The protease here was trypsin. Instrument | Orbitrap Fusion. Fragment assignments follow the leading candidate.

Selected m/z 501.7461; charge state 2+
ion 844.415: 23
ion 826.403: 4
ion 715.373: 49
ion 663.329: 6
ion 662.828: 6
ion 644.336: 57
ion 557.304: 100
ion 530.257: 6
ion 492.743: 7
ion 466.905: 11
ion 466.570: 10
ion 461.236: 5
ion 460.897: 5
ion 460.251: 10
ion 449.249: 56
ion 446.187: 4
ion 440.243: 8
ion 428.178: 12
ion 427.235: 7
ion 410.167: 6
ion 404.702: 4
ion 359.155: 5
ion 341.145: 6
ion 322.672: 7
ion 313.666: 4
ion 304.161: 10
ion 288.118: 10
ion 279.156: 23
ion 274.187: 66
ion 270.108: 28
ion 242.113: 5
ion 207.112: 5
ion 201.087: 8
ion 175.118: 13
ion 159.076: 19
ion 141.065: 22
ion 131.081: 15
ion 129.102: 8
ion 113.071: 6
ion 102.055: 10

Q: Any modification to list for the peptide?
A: No, none to report.

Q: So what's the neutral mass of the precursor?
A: Neutral mass: 1001.478 Da; formula: (m/z − 1.00728) × 2.

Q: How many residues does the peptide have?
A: The peptide has 10 residues.

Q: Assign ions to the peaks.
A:
y1 +R: 175.118
y2 +E: 304.161
y4 +GV: 460.251
y5 +P: 557.304
y5++: 279.156
y6 +S: 644.336
y6++: 322.672
y7 +A: 715.373
y8 +E: 844.415
b2 +GT: 159.076
b3 +E: 288.118
b4 +A: 359.155
b5 +S: 446.187
y6-H2O++: 313.666
y8-H2O: 826.403
b2-H2O: 141.065
b3-H2O: 270.108
b4-H2O: 341.145
b5-H2O: 428.178
a2: 131.081
p-H2O++: 492.743
internal-EA: 201.087
internal-SPG: 242.113
E immonium: 102.055

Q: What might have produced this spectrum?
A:
1. GTEASPGVER 99%

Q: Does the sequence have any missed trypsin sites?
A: None were missed.

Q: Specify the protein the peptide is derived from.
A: Cupin domain protein (CLOSTASPAR_03397, C0D2A8, [Clostridium] asparagiforme), residues 17 to 26.

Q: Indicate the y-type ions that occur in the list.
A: y1, y2, y4, y5, y6, y7 and y8.

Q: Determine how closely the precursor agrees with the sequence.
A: We calculate m/z 501.7462, so the error is -0.1 ppm.